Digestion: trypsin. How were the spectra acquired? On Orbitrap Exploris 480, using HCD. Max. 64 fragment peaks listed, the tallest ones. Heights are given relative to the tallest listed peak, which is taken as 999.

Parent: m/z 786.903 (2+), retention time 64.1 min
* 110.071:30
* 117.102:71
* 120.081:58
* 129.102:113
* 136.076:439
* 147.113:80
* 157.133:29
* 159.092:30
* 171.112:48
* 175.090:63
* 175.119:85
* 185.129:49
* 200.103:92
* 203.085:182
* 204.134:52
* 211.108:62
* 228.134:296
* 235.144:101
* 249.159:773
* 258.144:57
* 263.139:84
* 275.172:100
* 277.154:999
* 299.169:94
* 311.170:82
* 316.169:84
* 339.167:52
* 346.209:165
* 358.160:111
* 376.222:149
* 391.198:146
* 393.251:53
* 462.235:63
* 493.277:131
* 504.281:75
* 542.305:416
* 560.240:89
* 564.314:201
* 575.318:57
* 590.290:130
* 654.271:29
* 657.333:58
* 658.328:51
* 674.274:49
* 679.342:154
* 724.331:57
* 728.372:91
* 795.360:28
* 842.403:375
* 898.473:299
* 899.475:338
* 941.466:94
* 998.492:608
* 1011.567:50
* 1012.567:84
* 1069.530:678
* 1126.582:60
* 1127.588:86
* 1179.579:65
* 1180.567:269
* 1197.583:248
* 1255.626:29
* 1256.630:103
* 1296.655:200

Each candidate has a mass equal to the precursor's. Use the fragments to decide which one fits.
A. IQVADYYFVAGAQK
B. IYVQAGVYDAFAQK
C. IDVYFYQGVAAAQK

Answer: B
The b and y ion matches total 3 for A, 16 for B and 3 for C.

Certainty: 0.99
Peaks accounted for: y1+ +K 147.113, y2+ +Q 275.172, y3+ +A 346.209, y4+ +F 493.277, y5+ +A 564.314, y6+ +D 679.342, y7+ +Y 842.403, y8+ +V 941.466, y9+ +G 998.492, y10+ +A 1069.530, y11+ +Q 1197.583, y12+ +V 1296.655, b2+ +IY 277.154, b3+ +V 376.222, b4+ +Q 504.281, b5+ +A 575.318, y1-H2O+ 129.102, y2-NH3+ 258.144, y8-H2O++ 462.235, y11-H2O+ 1179.579, y11-NH3+ 1180.567, y11-H2O++ 590.290, a2+ 249.159, QA internal 200.103, VQ internal 228.134, YV-CO internal 235.144, YV internal 263.139, VQA internal 299.169, YVQ internal 391.198, F immonium 120.081, Y immonium 136.076